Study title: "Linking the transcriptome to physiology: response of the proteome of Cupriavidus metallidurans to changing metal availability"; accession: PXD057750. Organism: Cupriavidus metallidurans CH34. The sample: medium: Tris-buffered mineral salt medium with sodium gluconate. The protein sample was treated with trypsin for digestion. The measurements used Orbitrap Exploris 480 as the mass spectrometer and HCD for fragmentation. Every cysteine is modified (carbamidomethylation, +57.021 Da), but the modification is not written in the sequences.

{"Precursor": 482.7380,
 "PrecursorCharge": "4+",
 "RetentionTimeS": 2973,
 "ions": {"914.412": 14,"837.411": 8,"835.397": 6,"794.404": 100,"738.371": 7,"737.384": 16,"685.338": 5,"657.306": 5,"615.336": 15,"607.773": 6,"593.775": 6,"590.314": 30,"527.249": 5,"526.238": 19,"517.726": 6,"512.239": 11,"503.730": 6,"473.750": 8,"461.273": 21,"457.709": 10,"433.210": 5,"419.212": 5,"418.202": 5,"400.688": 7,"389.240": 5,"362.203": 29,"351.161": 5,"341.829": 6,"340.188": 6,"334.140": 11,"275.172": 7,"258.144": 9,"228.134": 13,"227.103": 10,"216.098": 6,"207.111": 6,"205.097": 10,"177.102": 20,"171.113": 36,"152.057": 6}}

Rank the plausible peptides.
#1 HRYEVN[Deamidated]NHYVPELEK: 85%
#2 HRYEVNN[Deamidated]HYVPELEK: 10%
The doubt is over which residue is modified.

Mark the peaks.
526.238  b8 2+
615.336  y5
914.412  b7
457.709  b7 2+
258.144  y2-H2O
400.688  b6 2+
607.773  b9 2+
340.188  int PEL
517.726  b8-NH3 2+
351.161  b8 3+
389.240  y3
657.306  b10 2+
685.338  b5

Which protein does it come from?
CTP synthase (pyrG, Q1LPI8), residues 472 to 486.